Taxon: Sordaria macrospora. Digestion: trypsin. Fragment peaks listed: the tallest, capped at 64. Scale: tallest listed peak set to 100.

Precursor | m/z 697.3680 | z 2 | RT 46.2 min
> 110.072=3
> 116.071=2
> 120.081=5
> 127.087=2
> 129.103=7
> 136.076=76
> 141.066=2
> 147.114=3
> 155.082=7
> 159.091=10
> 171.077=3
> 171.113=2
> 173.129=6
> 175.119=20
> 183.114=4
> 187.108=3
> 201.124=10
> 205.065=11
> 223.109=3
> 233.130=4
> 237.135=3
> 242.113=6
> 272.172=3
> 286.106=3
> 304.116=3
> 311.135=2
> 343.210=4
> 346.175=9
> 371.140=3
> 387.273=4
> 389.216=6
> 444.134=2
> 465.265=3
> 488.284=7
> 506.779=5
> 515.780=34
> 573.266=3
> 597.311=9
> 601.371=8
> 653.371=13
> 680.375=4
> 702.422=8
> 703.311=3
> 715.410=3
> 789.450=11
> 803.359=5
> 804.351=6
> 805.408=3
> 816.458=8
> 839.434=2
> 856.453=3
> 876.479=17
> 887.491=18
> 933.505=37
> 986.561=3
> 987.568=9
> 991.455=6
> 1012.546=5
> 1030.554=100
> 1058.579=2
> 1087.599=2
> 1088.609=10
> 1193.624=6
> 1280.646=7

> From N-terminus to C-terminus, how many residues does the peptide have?
13 residues long.

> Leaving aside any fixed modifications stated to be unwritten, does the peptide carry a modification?
No reportable modification.

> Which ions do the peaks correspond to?
m/z 175.119: y1 +R
m/z 389.216: y3 +VD
m/z 488.284: y4 +V
m/z 601.371: y5 +L
m/z 702.422: y6 +T
m/z 789.450: y7 +S
m/z 876.479: y8 +S
m/z 933.505: y9 +G
m/z 1030.554: y10 +P
m/z 515.780: y10(2+)
m/z 1193.624: y11 +Y
m/z 597.311: y11(2+)
m/z 1280.646: y12 +S
m/z 201.124: b2 +IS
m/z 1012.546: y10-18
m/z 506.779: y10-18(2+)
m/z 183.114: b2-18
m/z 346.175: b3-18
m/z 173.129: a2
m/z 127.087: internal-PG-28
m/z 155.082: internal-PG
m/z 242.113: internal-PGS
m/z 136.076: imm(Y)

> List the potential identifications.
ISYPGSSTLVVDR - 99%
Probably mixed in: M[Oxidation]GTTVATNALLER/2 at m/z 696.86, with b2 205.065, y6 715.410, y7 816.458, y8 887.491, y9 986.561